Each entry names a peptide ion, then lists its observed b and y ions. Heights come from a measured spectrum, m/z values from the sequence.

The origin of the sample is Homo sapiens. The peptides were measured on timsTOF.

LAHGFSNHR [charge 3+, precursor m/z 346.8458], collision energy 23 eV
312.178	797 (y2)
322.187	228 (b3)
379.209	487 (b4)
426.221	557 (y3)
427.704	740 (y7(2+))
513.253	999 (y4)
526.277	209 (b5)
613.309	607 (b6)
660.321	183 (y5)
717.343	822 (y6)

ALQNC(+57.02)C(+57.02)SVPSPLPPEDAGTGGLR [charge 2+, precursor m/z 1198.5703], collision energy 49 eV
345.224	373 (y3)
402.246	246 (y4)
503.294	671 (y5)
560.315	328 (y6)
587.261	403 (b5)
631.352	291 (y7)
746.379	358 (y8)
747.291	395 (b6)
933.392	492 (b8)
972.474	634 (y10)
1030.444	999 (b9)
1069.527	827 (y11)
1117.476	440 (b10)
1279.664	216 (y13)
1327.613	395 (b12)
1463.749	470 (y15)

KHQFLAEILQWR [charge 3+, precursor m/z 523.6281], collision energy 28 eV
327.690	463 (b5(2+))
361.198	605 (y2)
363.208	484 (b6(2+))
427.730	342 (b7(2+))
458.256	268 (y7(2+))
489.257	352 (y3)
541.288	657 (b4)
602.341	999 (y4)
654.372	405 (b5)
715.425	484 (y5)
725.409	384 (b6)
844.468	279 (y6)
854.452	263 (b7)
915.505	231 (y7)
967.536	263 (b8)

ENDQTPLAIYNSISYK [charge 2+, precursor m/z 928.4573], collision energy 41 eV
244.093	411 (b2)
310.176	460 (y2)
359.120	999 (b3)
397.208	821 (y3)
487.178	355 (b4)
510.292	625 (y4)
588.226	760 (b5)
597.324	319 (y5)
685.279	380 (b6)
711.367	386 (y6)
798.363	380 (b7)
869.400	288 (b8)
874.430	521 (y7)
982.484	264 (b9)
987.515	527 (y8)
1058.552	355 (y9)
1145.547	441 (b10)
1171.636	178 (y10)
1268.688	374 (y11)
1346.622	368 (b12)
1369.736	313 (y12)
1612.822	631 (y14)

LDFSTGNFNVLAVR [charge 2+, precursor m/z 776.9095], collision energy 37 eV
229.118	644 (b2)
274.187	999 (y2)
345.224	535 (y3)
376.187	541 (b3)
458.309	567 (y4)
463.219	419 (b4)
557.377	696 (y5)
564.266	509 (b5)
671.420	193 (y6)
735.331	419 (b7)
818.488	458 (y7)
882.399	522 (b8)
932.531	374 (y8)
989.553	419 (y9)
1090.600	658 (y10)
1095.510	297 (b10)
1177.632	251 (y11)
1208.595	354 (b11)
1279.632	251 (b12)

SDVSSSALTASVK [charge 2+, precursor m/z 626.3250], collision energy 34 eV
505.298	490 (y5)
618.382	569 (y6)
689.419	999 (y7)
776.451	819 (y8)
863.483	619 (y9)
950.515	500 (y10)
1049.584	420 (y11)

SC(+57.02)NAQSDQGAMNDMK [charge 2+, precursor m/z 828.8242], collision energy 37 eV
248.070	999 (b2)
278.153	622 (y2)
362.113	455 (b3)
393.180	654 (y3)
433.150	601 (b4)
507.223	460 (y4)
561.209	486 (b5)
638.264	214 (y5)
648.241	314 (b6)
709.301	261 (y6)
763.268	324 (b7)
766.322	413 (y7)
891.326	387 (b8)
894.381	194 (y8)
948.348	131 (b9)
1009.408	183 (y9)
1019.385	188 (b10)
1096.440	528 (y10)
1150.425	225 (b11)
1224.498	429 (y11)
1264.468	753 (b12)
1295.536	194 (y12)
1409.578	356 (y13)

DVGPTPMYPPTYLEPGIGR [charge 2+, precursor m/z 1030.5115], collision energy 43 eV
470.225	999 (b5)
499.299	977 (y5)
567.277	890 (b6)
628.341	489 (y6)
698.318	673 (b7)
741.425	445 (y7)
861.381	825 (b8)
958.434	543 (b9)
1055.487	456 (b10)
1102.589	402 (y10)
1199.642	348 (y11)
1362.705	934 (y12)
1561.724	543 (b14)
1590.798	521 (y14)

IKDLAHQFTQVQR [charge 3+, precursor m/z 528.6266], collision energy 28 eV
242.186	327 (b2)
303.178	279 (y2)
339.700	457 (b6(2+))
357.213	260 (b3)
402.246	501 (y3)
453.743	312 (y7(2+))
470.297	264 (b4)
522.273	320 (y8(2+))
527.788	628 (b9(2+))
530.305	156 (y4)
541.334	249 (b5)
557.791	126 (y9(2+))
614.333	449 (y10(2+))
631.352	349 (y5)
641.351	409 (b11(2+))
671.847	999 (y11(2+))
678.393	357 (b6)
735.894	598 (y12(2+))
778.421	149 (y6)
806.452	178 (b7)
906.479	412 (y7)
1043.538	178 (y8)

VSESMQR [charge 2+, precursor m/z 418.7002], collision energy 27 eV
434.218	377 (y3)
521.250	282 (y4)
534.223	159 (b5)
650.293	999 (y5)
737.325	164 (y6)

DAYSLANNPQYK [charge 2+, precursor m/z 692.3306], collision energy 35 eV
310.176	795 (y2)
350.135	590 (b3)
437.167	874 (b4)
438.235	397 (y3)
535.287	681 (y4)
550.251	999 (b5)
649.330	465 (y5)
763.373	738 (y6)
834.410	976 (y7)
947.495	659 (y8)
1034.526	613 (y9)

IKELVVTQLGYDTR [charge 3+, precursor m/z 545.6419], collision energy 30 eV
276.167	711 (y2)
371.229	128 (b3)
391.194	429 (y3)
392.252	365 (b7(2+))
426.714	301 (y7(2+))
456.282	370 (b8(2+))
484.313	216 (b4)
541.334	165 (b10(2+))
554.257	229 (y4)
576.306	107 (y10(2+))
583.381	266 (b5)
611.278	999 (y5)
680.380	413 (b12(2+))
682.450	538 (b6)
697.370	234 (y12(2+))
724.362	480 (y6)
761.417	234 (y13(2+))
783.497	120 (b7)
852.421	83 (y7)
911.556	418 (b8)
953.469	250 (y8)
1024.640	192 (b9)
1151.605	130 (y10)